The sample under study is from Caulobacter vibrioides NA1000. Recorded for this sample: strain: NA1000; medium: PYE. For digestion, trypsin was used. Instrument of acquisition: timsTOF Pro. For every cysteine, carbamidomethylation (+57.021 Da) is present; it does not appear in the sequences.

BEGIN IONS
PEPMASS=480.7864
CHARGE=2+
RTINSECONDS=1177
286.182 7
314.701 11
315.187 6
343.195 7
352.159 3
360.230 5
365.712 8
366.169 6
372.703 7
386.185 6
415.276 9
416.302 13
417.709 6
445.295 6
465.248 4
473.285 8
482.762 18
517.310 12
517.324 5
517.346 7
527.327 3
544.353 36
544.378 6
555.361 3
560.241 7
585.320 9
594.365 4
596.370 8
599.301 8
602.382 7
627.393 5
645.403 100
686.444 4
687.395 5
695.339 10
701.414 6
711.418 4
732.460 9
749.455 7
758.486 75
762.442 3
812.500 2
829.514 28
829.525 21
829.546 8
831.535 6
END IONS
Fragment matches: 416.302: y3 +IRK, 544.353: y5 +GA, 645.403: y6 +T, 758.486: y7 +I, 829.525: y8 +A, 527.327: y5-17, 627.393: y6-18, 812.500: y8-17, 343.195: int(AITG)
Sequence: MAITGAIRK, firm
Modifications: none; Theoretical neutral mass: 959.5586 Da; Error: -0.4 ppm; Matched intensity: 49%; Backbone bonds with an ion: 5 of 8; Source protein: Fructose-1,6-bisphosphate aldolase (CCNA_03360, A0A0H3CBD8); Residues: 282-290; Protein's organism: Caulobacter vibrioides; Measured neutral mass: 959.558 Da